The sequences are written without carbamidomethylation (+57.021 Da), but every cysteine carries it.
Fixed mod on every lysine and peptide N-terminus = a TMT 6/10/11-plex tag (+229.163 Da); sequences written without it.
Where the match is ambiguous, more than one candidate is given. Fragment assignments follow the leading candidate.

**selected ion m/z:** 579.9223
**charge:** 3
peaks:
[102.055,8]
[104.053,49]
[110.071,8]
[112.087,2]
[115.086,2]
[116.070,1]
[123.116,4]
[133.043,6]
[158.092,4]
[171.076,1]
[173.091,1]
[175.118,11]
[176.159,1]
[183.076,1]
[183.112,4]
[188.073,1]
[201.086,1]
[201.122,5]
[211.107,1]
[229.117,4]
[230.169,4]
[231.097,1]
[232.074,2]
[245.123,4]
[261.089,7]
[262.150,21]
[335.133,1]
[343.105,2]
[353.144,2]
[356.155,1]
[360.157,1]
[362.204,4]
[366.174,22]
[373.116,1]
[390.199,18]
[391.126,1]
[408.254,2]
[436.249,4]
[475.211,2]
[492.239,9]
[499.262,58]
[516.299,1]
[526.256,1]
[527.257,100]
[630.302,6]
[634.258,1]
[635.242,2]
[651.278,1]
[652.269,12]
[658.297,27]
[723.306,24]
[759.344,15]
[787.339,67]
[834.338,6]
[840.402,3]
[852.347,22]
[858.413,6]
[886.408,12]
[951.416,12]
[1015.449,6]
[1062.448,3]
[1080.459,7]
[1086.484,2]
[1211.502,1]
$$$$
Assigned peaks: 175.118 -> y1 +R, 262.150 -> y2 +S, 492.239 -> y4 +TE, 652.269 -> y5 +C, 723.306 -> y6 +A, 852.347 -> y7 +E, 951.416 -> y8 +V, 1080.459 -> y9 +E, 1211.502 -> y10 +M, 390.199 -> b1 +C, 527.257 -> b2 +H, 658.297 -> b3 +M, 787.339 -> b4 +E, 886.408 -> b5 +V, 1015.449 -> b6 +E, 1086.484 -> b7 +A, 158.092 -> y1-NH3, 245.123 -> y2-NH3, 475.211 -> y4-NH3, 634.258 -> y5-H2O, 635.242 -> y5-NH3, 834.338 -> y7-H2O, 1062.448 -> y9-H2O, 362.204 -> a1, 499.262 -> a2, 630.302 -> a3, 759.344 -> a4, 858.413 -> a5, 173.091 -> int. EA-CO, 183.076 -> int. EA-H2O, 201.086 -> int. EA, 201.122 -> int. EV-CO, 211.107 -> int. EV-H2O, 229.117 -> int. EV, 231.097 -> int. TE, 232.074 -> int. AC, 261.089 -> int. ME, 360.157 -> int. MEV, 373.116 -> int. CTE-H2O, 391.126 -> int. CTE, 102.055 -> E immonium, 104.053 -> M immonium, 110.071 -> H immonium, 112.087 -> R-NH3 immonium, 133.043 -> C(cam) immonium, 230.169 -> intact tag
Call: CHMEVEACTESR (0.99)
Theoretical neutral mass: 1736.7483 Da
Intensity explained: 91%
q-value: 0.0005
Protein: Kazal-like domain-containing protein (NEMVEDRAFT_v1g107573, A7S7E5)
Residues: 143-154
Protein's organism: Nematostella vectensis
Measured neutral mass: 1736.745 Da

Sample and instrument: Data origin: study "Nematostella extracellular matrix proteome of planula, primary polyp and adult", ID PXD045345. Species of origin: Nematostella vectensis. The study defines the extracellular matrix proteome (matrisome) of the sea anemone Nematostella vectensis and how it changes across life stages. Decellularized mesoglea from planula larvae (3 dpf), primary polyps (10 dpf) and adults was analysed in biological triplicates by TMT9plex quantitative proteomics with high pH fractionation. Proteolysis: trypsin. Spectra were acquired on Q Exactive.